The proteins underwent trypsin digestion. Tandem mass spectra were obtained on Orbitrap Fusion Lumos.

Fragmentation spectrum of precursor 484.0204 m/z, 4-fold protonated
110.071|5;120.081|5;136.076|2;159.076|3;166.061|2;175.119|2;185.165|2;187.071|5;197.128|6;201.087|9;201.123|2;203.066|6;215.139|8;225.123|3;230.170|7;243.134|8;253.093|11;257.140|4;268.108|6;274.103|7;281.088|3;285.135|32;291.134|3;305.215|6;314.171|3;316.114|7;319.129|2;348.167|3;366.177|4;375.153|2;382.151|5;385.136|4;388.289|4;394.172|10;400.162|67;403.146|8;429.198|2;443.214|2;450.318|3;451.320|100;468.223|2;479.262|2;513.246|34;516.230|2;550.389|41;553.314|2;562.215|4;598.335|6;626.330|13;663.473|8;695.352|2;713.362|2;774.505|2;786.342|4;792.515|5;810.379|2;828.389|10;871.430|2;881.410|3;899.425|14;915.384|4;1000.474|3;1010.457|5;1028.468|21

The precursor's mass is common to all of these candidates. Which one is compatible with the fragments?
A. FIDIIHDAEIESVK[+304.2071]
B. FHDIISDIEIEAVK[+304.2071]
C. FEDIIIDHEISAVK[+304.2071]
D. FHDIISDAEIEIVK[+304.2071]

D, sequence FHDIISDAEIEIVK[+304.2071]. In terms of matched b and y ions, the counts are 2 for A, 8 for B, 2 for C and 12 for D.

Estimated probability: 99%
Assignments:
m/z 110.07: Imm-H
m/z 120.08: Imm-F
m/z 159.08: int DA-CO
m/z 187.07: int DA
m/z 201.09: int AE
m/z 201.12: int IS
m/z 203.07: int SD
m/z 215.14: int EI-CO
m/z 225.12: int EI-H2O
m/z 243.13: int EI
m/z 253.09: int HD
m/z 257.14: a2+
m/z 274.10: int SDA
m/z 285.14: b2+
m/z 305.22: intact tag
m/z 314.17: int AEI
m/z 316.11: int DAE
m/z 366.18: int HDI
m/z 382.15: b3-H2O+
m/z 400.16: b3+
m/z 403.15: int SDAE
m/z 429.20: int DAEI
m/z 443.21: int AEIE
m/z 451.32: y1+
m/z 479.26: int HDII
m/z 513.25: b4+
m/z 550.39: y2+
m/z 598.34: a5+
m/z 626.33: b5+
m/z 663.47: y3+
m/z 695.35: b6-H2O+
m/z 713.36: b6+
m/z 774.51: y4-H2O+
m/z 792.52: y4+
m/z 810.38: b7-H2O+
m/z 828.39: b7+
m/z 871.43: a8+
m/z 881.41: b8-H2O+
m/z 899.43: b8+
m/z 1000.47: a9+
m/z 1010.46: b9-H2O+
m/z 1028.47: b9+